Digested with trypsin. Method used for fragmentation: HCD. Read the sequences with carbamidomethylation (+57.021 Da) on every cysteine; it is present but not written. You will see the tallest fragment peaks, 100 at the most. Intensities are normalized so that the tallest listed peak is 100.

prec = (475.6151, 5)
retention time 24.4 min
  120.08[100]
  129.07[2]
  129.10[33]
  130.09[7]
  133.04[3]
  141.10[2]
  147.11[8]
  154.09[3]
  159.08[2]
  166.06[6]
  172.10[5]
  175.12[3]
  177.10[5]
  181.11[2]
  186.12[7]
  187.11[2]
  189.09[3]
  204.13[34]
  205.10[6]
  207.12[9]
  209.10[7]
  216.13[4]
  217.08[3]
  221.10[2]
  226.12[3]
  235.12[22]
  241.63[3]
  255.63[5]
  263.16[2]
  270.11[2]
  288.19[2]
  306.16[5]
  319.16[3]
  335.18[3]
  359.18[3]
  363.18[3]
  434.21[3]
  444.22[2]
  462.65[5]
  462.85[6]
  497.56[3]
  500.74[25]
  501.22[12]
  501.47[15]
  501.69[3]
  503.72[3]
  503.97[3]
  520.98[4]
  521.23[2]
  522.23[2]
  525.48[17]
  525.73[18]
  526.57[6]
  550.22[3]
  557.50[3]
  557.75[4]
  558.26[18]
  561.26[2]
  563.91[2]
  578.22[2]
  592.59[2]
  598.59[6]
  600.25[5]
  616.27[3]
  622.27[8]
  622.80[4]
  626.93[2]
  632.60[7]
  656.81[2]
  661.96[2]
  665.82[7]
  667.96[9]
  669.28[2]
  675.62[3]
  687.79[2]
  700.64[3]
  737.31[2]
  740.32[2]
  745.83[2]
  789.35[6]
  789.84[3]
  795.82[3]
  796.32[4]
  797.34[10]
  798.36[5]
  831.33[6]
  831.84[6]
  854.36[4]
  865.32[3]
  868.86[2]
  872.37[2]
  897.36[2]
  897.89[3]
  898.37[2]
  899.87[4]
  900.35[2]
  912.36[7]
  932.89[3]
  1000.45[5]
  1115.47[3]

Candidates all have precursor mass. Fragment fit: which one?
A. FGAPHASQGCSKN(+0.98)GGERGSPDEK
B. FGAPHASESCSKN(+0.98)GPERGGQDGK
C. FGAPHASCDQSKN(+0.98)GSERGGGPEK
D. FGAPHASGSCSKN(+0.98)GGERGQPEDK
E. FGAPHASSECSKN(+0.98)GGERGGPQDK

FGAPHASESCSKN(+0.98)GPERGGQDGK, choice B.

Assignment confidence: confident
Interpreted peaks:
imm F 120.08
GA internal 129.07
y1-H2O 129.10
y1-NH3 130.09
imm C(cam) 133.04
y1 147.11
AS internal 159.08
a2 177.10
HA-CO internal 181.11
y2-H2O 186.12
y2-NH3 187.11
SE-CO internal 189.09
y2 204.13
b2 205.10
PH-CO internal 207.12
HA internal 209.10
SK internal 216.13
SE internal 217.08
GAP internal 226.12
PH internal 235.12
b5^2 255.63
N(+0.98)GP internal 270.11
APH internal 306.16
y3 319.16
y7^2 359.18
GAPH internal 363.18
y13^3 444.22
y14^3 497.56
y10^2 500.74
y15^3 526.57
y11^2 558.26
y6 561.26
y17^3 598.59
y18^3 622.27
y13-H2O^2 656.81
y13^2 665.82
y19^3 667.96
b13^2 687.79
y14^2 745.83
y15^2 789.35